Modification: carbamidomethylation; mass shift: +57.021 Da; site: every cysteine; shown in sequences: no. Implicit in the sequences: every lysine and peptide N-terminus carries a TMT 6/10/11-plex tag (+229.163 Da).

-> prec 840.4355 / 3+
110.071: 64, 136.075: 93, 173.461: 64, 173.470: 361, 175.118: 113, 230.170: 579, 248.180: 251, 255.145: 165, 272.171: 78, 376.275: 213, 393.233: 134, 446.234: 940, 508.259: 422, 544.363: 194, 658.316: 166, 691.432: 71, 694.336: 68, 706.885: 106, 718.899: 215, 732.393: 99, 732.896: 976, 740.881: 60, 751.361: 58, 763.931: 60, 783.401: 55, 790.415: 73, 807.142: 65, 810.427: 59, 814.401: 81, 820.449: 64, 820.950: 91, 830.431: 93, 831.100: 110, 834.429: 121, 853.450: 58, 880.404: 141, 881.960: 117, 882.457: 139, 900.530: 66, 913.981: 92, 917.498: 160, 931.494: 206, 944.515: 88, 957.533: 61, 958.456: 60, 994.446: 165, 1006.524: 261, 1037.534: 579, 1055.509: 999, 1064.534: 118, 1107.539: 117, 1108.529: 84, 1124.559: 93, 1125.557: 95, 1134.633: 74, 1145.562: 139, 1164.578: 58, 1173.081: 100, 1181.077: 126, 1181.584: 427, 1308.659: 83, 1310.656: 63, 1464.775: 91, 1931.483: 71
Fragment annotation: [(136.075, "imm Y"), (175.118, "y1"), (230.170, "cleaved tag"), (255.145, "y2-NH3"), (272.171, "y2"), (393.233, "b1"), (446.234, "y4"), (508.259, "b2"), (658.316, "y6"), (694.336, "b3"), (706.885, "y12(2+)"), (732.896, "b8(2+)"), (751.361, "b4"), (814.401, "y8"), (820.449, "y14(2+)"), (820.950, "y14(2+)+i"), (834.429, "precursor-H2O(3+)"), (853.450, "b11(2+)"), (880.404, "b5"), (881.960, "b12(2+)"), (882.457, "b12(2+)+i"), (931.494, "b13(2+)"), (958.456, "y10"), (994.446, "b6"), (1006.524, "y17(2+)"), (1037.534, "b15(2+)"), (1055.509, "y11"), (1107.539, "b7"), (1124.559, "b17(2+)"), (1164.578, "b18-NH3(2+)"), (1173.081, "b18(2+)"), (1464.775, "b8")]
Candidates, best first:
1. YDWGENLKPGSGVPDSSPR, 99%
PTMs: only the fixed ones; Elemental formula: C106[13C]8H173N27[15N]2O35; Theoretical neutral mass: 2518.2858 Da; Mass error: -0.4 ppm; Intensity explained: 66%; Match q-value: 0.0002; Source protein: Putative chitin synthase regulatory factor (CTHT_0059700, G0SEU1); Residues: 38-56; Taxon: Chaetomium thermophilum; Residues whose order the peaks leave open: G10-S11, P14-D15

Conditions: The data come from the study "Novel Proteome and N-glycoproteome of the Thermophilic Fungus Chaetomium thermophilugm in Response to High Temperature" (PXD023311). Source organism: Thermochaetoides thermophila. Sample conditions: strain: CGMCC 3.17990; material: mycelium; medium: CCM medium; time: 3 days growth; temperature: 30, 50 and 55 °C mixed in one TMT set; fraction: 3. The peptides come from proteins digested with trypsin. Instrument and fragmentation method: Q Exactive Plus, HCD.